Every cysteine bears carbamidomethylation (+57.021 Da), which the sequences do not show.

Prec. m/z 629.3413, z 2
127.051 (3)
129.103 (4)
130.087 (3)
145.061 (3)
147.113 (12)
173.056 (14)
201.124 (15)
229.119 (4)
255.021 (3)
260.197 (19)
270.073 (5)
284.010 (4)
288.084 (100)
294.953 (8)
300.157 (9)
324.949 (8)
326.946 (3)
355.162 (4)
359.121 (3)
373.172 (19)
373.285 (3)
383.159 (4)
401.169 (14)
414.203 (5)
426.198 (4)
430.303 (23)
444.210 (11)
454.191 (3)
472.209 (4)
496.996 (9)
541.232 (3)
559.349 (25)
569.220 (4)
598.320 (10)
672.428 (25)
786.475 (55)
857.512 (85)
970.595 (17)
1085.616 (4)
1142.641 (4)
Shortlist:
#1 N[+0.9840]GDLANIEGILK, very high, 99%
Modified residues: deamidation on N1
Monoisotopic mass: 1256.6612 Da
Error: +5.4 ppm
Protein's organism: Homo sapiens
Neutral mass: 1256.668 Da
Residues the ladder does not order: none
Labelled peaks:
129.10	y1-H2O
130.09	y1-NH3
145.06	a2
147.11	y1
173.06	b2
201.12	int DL-CO
229.12	int DL
260.20	y2
270.07	b3-H2O
288.08	b3
300.16	int DLA
373.17	a4
373.29	y3
383.16	b4-H2O
401.17	b4
414.20	int DLAN
430.30	y4
444.21	a5
454.19	b5-H2O
472.21	b5
559.35	y5
569.22	b6-NH3
672.43	y6
786.48	y7
857.51	y8
970.60	y9
1085.62	y10
1142.64	y11

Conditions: The biological source of the sample is Homo sapiens. The protease used was trypsin. Precursor fragmentation: HCD.